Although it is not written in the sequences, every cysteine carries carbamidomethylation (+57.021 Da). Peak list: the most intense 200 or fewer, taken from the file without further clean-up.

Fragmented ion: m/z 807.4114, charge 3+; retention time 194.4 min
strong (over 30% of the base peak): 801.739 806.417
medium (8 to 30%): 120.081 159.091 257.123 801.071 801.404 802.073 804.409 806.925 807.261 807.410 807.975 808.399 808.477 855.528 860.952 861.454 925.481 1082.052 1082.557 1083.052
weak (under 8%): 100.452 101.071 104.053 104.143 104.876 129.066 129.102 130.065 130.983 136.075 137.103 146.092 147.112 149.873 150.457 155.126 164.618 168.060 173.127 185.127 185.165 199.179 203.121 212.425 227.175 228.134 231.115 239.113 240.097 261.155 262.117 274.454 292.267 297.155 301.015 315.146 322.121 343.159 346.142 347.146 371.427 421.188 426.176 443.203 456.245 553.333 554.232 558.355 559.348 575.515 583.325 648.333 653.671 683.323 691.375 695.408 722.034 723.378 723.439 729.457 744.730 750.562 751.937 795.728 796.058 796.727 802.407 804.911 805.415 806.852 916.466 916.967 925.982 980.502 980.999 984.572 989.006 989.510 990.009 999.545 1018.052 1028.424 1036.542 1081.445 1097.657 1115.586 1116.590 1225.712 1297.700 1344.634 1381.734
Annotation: 101.071 = a1, 129.102 = y1-H2O, 136.075 = imm. Y, 147.112 = y1, 159.091 = imm. W, 228.134 = LN internal, 239.113 = b2-H2O, 240.097 = b2-NH3, 257.123 = b2, 261.155 = y2, 315.146 = QW internal, 426.176 = b3-NH3, 443.203 = b3, 554.232 = b4-NH3, 801.071 = p-H2O+++, 801.404 = p-NH3+++, 801.739 = p-NH3+++ isotope, 802.073 = p-NH3+++ 2nd isotope, 802.407 = p-NH3+++ 3rd isotope, 804.409 = y13++, 804.911 = y13++ isotope, 805.415 = y13++ 2nd isotope, 860.952 = y14++, 861.454 = y14++ isotope, 916.466 = y15-NH3++, 916.967 = y15-NH3++ isotope, 980.502 = y16-NH3++, 980.999 = y16-NH3++ isotope, 989.006 = y16++, 989.510 = y16++ isotope, 990.009 = y16++ 2nd isotope, 1082.052 = y17++, 1082.557 = y17++ isotope, 1083.052 = y17++ 2nd isotope, 1115.586 = y9, 1116.590 = y9 isotope
Ranking:
1. QQWQQLYDTLNAWKQNLNK as its M+1 isotope (90%)
Formula: C109H163N31O32
Calculated mass: 2418.2080 Da
Matched intensity: 44%
Bonds covered: 7 of 18
Source protein: Eukaryotic translation initiation factor 3 subunit M (EIF3M, Q7L2H7)
Location: 345-363

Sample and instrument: The sample analysed here came from Homo sapiens. Experimental condition: material: cells; strain: 143B.TK- and its rho0 derivative (mixed); method: SILAC labelling, Q Exactive; silac mix: rho0 cells versus parental 143B.TK- cells; fraction: pH 6. Digestion of the proteins employed trypsin. Which fragmentation method? HCD.